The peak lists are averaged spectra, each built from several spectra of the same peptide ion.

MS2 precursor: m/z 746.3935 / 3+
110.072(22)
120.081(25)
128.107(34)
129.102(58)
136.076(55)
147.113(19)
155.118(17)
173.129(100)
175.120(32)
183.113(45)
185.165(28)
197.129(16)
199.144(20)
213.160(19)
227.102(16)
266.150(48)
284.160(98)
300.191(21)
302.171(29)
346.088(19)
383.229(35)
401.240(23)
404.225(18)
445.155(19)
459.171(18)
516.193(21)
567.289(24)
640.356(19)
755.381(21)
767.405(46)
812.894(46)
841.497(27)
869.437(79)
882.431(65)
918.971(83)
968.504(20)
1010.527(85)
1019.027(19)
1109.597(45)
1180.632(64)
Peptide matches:
* VTTVVIDDDVAVKDSLYTAGR (prob. 99%)
Modified residues: none | Matched intensity: 80% | Cleavages seen: 15 of 20 | Protein's organism: Escherichia coli | Order taken from the database: V1-T2, S15-L16, T18-G20
Fragment annotation:
mz,ion
136.076,imm(Y)
173.129,a2+
175.120,y1+
183.113,b2-H2O+
185.165,internal VI-CO
199.144,internal VV
213.160,internal VI
284.160,b3-H2O+
300.191,internal TVV
302.171,b3+
346.088,internal DDD
383.229,b4-H2O+
401.240,b4+
404.225,y4+
445.155,internal DDDV
459.171,internal IDDD
567.289,y5+
640.356,y12++
755.381,y14++
767.405,y7+
812.894,y15++
869.437,y16++
882.431,y8+
918.971,y17++
968.504,y18++
1010.527,y9+
1019.027,y19++
1109.597,y10+
1180.632,y11+

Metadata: organism=Escherichia coli. Fragmentation technique: HCD.